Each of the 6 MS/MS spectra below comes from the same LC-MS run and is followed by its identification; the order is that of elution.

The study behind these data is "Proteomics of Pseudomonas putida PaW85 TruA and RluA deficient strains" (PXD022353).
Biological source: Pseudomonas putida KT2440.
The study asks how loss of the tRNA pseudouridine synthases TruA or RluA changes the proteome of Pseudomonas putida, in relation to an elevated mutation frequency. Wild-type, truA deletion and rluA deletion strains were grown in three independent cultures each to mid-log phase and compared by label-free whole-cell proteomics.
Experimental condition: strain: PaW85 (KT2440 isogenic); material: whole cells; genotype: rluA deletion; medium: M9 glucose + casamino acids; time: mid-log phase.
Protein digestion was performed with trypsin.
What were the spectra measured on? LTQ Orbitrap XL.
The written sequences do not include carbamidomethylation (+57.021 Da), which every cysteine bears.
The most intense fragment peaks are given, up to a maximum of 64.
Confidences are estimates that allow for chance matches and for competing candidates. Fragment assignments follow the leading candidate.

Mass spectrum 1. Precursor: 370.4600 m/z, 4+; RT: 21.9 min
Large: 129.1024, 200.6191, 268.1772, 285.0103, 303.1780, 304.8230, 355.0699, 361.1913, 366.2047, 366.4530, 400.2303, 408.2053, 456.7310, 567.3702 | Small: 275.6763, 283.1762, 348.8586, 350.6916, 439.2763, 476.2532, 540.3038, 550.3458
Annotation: {"y3": 303.1780, "y4": 400.2303, "y4²⁺": 200.6191, "y7²⁺": 350.6916, "y8²⁺": 408.2053, "y9²⁺": 456.7310, "y9³⁺": 304.8230, "b4": 439.2763, "b5": 567.3702, "b9²⁺": 476.2532, "b10²⁺": 540.3038, "b2-NH3": 268.1772, "b5-NH3": 550.3458, "b5-NH3²⁺": 275.6763, "prec-NH3⁴⁺": 366.2047, "internal-PGK": 283.1762, "prec-NH3⁴⁺ 13C": 366.4530}
What it could be:
#1 KRPGKPDGDKPAGR (0.99)

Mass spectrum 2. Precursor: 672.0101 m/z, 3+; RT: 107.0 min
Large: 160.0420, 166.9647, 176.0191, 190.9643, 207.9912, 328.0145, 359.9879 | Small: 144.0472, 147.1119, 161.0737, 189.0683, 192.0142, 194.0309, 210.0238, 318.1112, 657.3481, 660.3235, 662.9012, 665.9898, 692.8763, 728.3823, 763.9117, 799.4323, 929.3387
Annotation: {"y1": 147.1119, "y14²⁺": 657.3481, "y15²⁺": 692.8763, "y16²⁺": 728.3823, "y17²⁺": 763.9117, "y18²⁺": 799.4323, "b2": 189.0683, "b3": 318.1112, "a2": 161.0737}
What it could be:
#1 GMEVAAAAGGGGAKTPDEIIAK (0.90)

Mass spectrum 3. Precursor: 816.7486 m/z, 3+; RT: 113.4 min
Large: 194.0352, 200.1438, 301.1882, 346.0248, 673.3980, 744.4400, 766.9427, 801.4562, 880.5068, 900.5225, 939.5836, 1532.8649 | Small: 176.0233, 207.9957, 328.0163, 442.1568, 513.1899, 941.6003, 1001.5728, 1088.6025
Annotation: {"y6": 673.3980, "y7": 744.4400, "y8": 801.4562, "y9": 900.5225, "y10": 1001.5728, "y11": 1088.6025, "b5-H2O": 442.1568, "b6-H2O": 513.1899}
What it could be:
#1 ESAGDAPAKAPTTYSTVGAGSQILR (0.90)

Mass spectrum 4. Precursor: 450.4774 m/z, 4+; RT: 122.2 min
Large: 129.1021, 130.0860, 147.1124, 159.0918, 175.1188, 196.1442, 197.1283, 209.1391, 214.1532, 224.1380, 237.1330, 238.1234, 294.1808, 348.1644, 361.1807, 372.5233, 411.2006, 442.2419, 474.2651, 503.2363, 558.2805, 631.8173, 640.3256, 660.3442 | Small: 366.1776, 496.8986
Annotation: {"y1": 147.1124, "y2": 294.1808, "b2": 237.1330, "b3": 366.1776, "b4": 503.2363, "b9²⁺": 558.2805, "b9³⁺": 372.5233, "b10²⁺": 631.8173, "y1-H2O": 129.1021, "y1-NH3": 130.0860, "y10-NH3²⁺": 640.3256, "b3-H2O": 348.1644, "a2": 209.1391}
What it could be:
#1 HVEHLDRLDFQDFK (0.99)

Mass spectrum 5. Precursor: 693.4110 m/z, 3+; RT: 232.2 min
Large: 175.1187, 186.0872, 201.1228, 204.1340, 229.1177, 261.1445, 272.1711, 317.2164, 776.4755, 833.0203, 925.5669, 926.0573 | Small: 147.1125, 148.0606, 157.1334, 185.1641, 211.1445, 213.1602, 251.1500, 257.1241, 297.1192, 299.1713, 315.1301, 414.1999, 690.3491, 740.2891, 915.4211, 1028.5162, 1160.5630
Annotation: {"y1": 147.1125, "y2": 204.1340, "y3": 317.2164, "y16²⁺": 776.4755, "y17²⁺": 833.0203, "y19²⁺": 925.5669, "b2": 229.1177, "b4": 414.1999, "a2": 201.1228, "internal-IV-CO": 185.1641, "internal-GQ": 186.0872, "internal-LP": 211.1445, "internal-IV": 213.1602, "internal-EGQ-H2O": 297.1192, "internal-GQL": 299.1713, "internal-EGQ": 315.1301}
What it could be:
#1 VEGQLPAGVTAKDIVLAVIGK (0.90)

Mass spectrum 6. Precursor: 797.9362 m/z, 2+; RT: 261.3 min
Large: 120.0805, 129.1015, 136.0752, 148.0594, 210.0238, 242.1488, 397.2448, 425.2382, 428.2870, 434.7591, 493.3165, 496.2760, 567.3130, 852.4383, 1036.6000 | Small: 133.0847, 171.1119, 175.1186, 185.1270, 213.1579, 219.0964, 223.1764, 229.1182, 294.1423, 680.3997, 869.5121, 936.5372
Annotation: {"y1": 148.0594, "y2": 219.0964, "b4": 425.2382, "b5": 496.2760, "b6": 567.3130, "b7": 680.3997, "b9": 852.4383, "b3-H2O": 294.1423, "a4": 397.2448, "internal-LGA": 242.1488}
What it could be:
#1 (pyro)-QTVIAALDGLLQLGAE (0.90)